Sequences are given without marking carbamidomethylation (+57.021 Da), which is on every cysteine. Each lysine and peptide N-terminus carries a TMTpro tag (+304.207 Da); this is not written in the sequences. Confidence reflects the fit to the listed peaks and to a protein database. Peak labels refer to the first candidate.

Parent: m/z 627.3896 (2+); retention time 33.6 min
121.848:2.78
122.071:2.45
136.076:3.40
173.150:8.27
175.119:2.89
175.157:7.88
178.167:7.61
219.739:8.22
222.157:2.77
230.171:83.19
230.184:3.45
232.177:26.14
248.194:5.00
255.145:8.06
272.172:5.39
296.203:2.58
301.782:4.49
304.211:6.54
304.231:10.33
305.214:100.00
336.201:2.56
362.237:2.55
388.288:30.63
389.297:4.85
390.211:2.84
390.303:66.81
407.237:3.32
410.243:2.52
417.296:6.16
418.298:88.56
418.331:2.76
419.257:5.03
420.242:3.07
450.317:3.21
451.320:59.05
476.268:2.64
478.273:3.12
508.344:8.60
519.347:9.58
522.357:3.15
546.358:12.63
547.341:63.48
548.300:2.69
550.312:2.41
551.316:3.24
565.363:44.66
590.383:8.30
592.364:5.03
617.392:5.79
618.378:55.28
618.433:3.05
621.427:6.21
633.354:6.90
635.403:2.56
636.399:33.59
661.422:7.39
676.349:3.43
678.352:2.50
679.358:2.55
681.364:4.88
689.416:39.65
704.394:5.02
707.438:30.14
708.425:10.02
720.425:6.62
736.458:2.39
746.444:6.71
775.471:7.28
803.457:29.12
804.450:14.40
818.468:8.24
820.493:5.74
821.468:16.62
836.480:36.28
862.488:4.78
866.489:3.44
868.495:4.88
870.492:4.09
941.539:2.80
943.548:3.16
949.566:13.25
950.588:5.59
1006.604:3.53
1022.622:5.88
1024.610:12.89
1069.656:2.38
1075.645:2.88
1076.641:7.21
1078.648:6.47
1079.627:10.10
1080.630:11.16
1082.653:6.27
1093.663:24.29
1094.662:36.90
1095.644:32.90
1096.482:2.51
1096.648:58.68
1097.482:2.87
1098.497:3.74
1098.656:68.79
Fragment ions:
305.214,tag ion
390.303,a1
418.298,b1
451.320,y1
508.344,y2
519.347,a2
547.341,b2
565.363,y3
590.383,a3
618.378,b3
636.399,y4
661.422,a4
689.416,b4
707.438,y5
746.444,b5
803.457,b6
818.468,y6-18
836.480,y6
Sequence: IEAAGGK (confidence 99%)
Mods: only the fixed ones | Formula: C43[13C]14H98N10[15N]4O16 | Calculated mass: 1252.7636 Da | Intensity explained: 48% | Precursor neutral mass: 1252.765 Da

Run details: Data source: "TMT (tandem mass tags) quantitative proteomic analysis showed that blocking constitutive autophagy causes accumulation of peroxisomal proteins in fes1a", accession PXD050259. Sample from Arabidopsis thaliana. Digestion was done with trypsin. Peptides were fragmented with HCD and the spectra were recorded on Q Exactive HF.